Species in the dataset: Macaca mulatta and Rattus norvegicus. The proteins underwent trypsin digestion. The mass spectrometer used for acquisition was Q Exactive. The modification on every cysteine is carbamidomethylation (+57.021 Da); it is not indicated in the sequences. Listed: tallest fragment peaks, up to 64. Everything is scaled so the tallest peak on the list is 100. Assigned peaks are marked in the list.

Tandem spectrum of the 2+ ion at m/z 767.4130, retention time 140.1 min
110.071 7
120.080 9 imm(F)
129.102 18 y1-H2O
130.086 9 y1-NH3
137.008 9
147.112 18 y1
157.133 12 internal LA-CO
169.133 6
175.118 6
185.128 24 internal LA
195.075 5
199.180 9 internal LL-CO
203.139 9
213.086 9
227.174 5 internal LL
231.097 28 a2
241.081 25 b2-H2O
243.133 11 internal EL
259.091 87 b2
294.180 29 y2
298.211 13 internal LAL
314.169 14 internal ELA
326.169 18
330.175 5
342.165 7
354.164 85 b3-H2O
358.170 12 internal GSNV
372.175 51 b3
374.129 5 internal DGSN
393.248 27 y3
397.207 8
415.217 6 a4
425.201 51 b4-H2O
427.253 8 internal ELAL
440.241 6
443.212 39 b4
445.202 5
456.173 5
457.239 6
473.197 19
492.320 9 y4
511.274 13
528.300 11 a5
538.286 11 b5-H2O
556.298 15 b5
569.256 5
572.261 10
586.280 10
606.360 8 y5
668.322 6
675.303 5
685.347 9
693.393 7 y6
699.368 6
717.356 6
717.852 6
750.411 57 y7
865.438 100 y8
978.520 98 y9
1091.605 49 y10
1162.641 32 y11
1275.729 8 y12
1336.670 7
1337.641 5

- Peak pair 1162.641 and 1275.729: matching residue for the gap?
  They sit 113.088 apart, and that matches leucine or isoleucine (L/I) (residue mass 113.084).

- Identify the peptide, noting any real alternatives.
  EELALLDGSNVVFK - 99%

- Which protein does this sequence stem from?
  Prefoldin subunit 6 (PFDN6, I0FNG3, Macaca mulatta), residues 45 to 58; it is shared, with other genes numbering 2.

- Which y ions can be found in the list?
  y1, y2, y3, y4, y5, y6, y7, y8, y9, y10, y11 and y12.

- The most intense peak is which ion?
  That's y8 at m/z 865.438, in other words the last 8 residues (DGSNVVFK), charge 1+.

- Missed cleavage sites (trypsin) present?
  No, none.